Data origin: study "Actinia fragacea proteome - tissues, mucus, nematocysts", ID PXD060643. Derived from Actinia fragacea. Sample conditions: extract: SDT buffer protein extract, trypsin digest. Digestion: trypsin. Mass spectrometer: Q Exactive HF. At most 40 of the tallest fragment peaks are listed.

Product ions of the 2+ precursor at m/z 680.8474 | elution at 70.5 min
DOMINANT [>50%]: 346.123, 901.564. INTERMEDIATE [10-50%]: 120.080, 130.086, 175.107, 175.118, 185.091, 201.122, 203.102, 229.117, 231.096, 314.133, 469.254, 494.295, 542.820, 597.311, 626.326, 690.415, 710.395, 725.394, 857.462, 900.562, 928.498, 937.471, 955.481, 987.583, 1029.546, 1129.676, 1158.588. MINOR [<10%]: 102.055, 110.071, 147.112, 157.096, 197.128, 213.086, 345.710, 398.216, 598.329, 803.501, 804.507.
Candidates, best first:
1. TTETAFLQFFR | 0.99
Modified residues: none | Chemical formula: C64H93N15O18 | Neutral mass: 1359.680 Da | Residues whose order the peaks leave open: none
Explained peaks: 857.462 -> y6+, 1029.546 -> y8+, 1158.588 -> y9+, 203.102 -> b2+, 928.498 -> y7+, 185.091 -> b2-H2O+, 710.395 -> y5+, 175.107 -> a2+, 597.311 -> y4+, 120.080 -> F immonium, 314.133 -> b3-H2O+, 469.254 -> y3+, 175.118 -> y1+, 102.055 -> E immonium
Looks chimeric with: VEFIHVTEPPSLPVFSLK, 3+, precursor 680.38. Ions: 147.112 -> y1+, 229.117 -> b2+, 494.295 -> y4+, 626.326 -> b5+, 690.415 -> y6+, 725.394 -> b6+, 803.501 -> y7+, 955.481 -> b8+, 987.583 -> y9+